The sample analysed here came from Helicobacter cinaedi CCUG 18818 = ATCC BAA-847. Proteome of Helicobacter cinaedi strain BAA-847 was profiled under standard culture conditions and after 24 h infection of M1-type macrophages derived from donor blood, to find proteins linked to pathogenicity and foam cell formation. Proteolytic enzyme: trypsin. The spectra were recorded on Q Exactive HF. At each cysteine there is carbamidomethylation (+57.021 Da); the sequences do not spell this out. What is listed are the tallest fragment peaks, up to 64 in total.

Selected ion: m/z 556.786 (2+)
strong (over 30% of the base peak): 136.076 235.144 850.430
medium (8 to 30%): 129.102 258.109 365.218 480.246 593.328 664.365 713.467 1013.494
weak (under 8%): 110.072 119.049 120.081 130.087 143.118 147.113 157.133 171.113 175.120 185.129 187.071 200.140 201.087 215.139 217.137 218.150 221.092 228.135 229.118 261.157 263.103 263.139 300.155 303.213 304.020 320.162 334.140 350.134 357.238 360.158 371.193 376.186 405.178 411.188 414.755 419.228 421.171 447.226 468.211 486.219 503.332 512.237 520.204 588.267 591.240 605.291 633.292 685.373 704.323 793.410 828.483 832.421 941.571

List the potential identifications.
  VYGEALDFAK, probability 0.99

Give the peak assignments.
120.08 -> imm(F), 129.10 -> y_1-H2O, 130.09 -> y_1-NH3, 136.08 -> imm(Y), 147.11 -> y_1, 157.13 -> AL-CO internal, 185.13 -> AL internal, 187.07 -> GE internal, 200.14 -> y_2-H2O, 201.09 -> EA internal, 218.15 -> y_2, 221.09 -> YG internal, 229.12 -> LD internal, 235.14 -> a_2, 258.11 -> GEA internal, 263.10 -> DF internal, 263.14 -> b_2, 300.16 -> ALD internal, 320.16 -> b_3, 334.14 -> DFA internal, 350.13 -> YGE internal, 365.22 -> y_3, 371.19 -> GEAL internal, 376.19 -> LDF internal, 421.17 -> YGEA internal, 447.23 -> ALDF internal, 480.25 -> y_4, 593.33 -> y_5, 664.37 -> y_6, 793.41 -> y_7, 832.42 -> y_8-H2O, 850.43 -> y_8, 1013.49 -> y_9

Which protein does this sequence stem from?
1-(5-phosphoribosyl)-5-[(5-phosphoribosylamino)methylideneamino] imidazole-4-carboxamide isomerase (hisA, A0ABN0BCJ9), residues 31 to 40.